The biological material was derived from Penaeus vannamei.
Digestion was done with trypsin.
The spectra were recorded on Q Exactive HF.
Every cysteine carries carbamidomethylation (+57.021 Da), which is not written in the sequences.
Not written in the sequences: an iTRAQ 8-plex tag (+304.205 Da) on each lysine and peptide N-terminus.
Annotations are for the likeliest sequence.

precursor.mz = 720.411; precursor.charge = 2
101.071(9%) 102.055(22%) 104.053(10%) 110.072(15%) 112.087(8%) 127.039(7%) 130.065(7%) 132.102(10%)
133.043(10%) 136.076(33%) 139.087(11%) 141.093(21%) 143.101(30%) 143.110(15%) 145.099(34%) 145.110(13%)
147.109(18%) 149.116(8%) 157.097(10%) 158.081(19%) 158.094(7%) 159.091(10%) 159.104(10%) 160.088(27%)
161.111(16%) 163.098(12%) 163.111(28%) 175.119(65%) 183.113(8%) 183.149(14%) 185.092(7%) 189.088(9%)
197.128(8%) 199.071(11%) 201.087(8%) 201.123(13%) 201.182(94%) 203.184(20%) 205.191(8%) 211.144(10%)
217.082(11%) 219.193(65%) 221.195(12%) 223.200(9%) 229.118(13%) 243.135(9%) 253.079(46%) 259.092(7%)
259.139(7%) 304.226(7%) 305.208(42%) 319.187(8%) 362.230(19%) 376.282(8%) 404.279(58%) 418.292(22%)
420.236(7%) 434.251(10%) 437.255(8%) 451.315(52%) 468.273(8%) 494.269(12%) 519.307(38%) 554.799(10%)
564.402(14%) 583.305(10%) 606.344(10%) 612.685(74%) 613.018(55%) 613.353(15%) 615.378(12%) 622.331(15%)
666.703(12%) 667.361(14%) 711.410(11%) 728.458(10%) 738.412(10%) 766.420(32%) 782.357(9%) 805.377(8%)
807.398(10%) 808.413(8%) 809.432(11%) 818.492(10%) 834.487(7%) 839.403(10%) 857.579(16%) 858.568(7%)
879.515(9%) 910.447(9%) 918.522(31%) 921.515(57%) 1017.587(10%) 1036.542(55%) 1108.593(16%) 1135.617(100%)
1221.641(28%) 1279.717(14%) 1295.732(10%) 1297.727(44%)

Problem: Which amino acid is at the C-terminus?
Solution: R (arginine).

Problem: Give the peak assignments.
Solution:
101.071	immonium Q
112.087	immonium R-NH3
158.094	y(1)-NH3
175.119	y(1)
259.139	y(2)-NH3
376.282	a(1)
404.279	b(1)
494.269	y(4)
519.307	b(2)
606.344	b(3)
622.331	y(5)
711.410	precursor-H2O++
818.492	b(5)
834.487	y(7)
921.515	y(8)
1017.587	b(7)
1036.542	y(9)

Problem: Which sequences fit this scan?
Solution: {"VDSLVQAFTR": "near certain, 99%"}

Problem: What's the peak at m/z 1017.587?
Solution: The peak at m/z 1017.587 is assigned to b(7), which represents the first 7 residues (VDSLVQA), charge 1+.

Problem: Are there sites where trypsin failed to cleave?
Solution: Zero missed sites.